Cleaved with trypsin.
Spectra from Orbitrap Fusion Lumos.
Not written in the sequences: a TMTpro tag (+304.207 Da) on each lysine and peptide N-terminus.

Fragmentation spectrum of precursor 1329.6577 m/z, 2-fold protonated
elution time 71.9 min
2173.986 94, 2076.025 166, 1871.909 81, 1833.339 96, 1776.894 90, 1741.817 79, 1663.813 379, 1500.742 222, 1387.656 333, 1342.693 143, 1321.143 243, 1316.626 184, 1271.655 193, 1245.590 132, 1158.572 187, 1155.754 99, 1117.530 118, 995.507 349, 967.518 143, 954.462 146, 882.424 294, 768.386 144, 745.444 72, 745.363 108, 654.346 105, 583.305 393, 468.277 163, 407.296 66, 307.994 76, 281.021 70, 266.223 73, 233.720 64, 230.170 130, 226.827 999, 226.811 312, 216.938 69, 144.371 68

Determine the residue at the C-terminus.
Arginine (R).

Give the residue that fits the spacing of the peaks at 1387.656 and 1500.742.
The residue mass of leucine or isoleucine (L/I) is 113.084, which matches the gap of 113.086.

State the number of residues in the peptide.
It has 20 residues.

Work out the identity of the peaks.
954.462 (y8), 1117.530 (y9 +Y), 1245.590 (y10 +Q), 1316.626 (y11 +A), 1387.656 (y12 +A), 1500.742 (y13 +L), 1663.813 (y14 +Y), 1776.894 (y15 +I), 2076.025 (y18 +ANN), 468.277 (b1 +Y), 583.305 (b2 +D), 654.346 (b3 +A), 768.386 (b4 +N), 882.424 (b5 +N), 995.507 (b6 +I), 1158.572 (b7 +Y), 1271.655 (b8 +L), 1342.693 (b9 +A), 2173.986 (y19-NH3), 967.518 (a6), 1321.143 (parent-NH3^2)

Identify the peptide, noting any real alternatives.
YDANNIYLAAQYTQTYNATR (99%)

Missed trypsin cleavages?
Missed cleavages: none.

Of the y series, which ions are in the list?
y8, y9, y10, y11, y12, y13, y14, y15 and y18.

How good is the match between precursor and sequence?
The calculated m/z comes out at 1329.6596, for an error of -1.4 ppm.

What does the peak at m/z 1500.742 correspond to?
The ion at m/z 1500.742 is y13, corresponding to the last 13 residues (LAAQYTQTYNATR), charge 1+.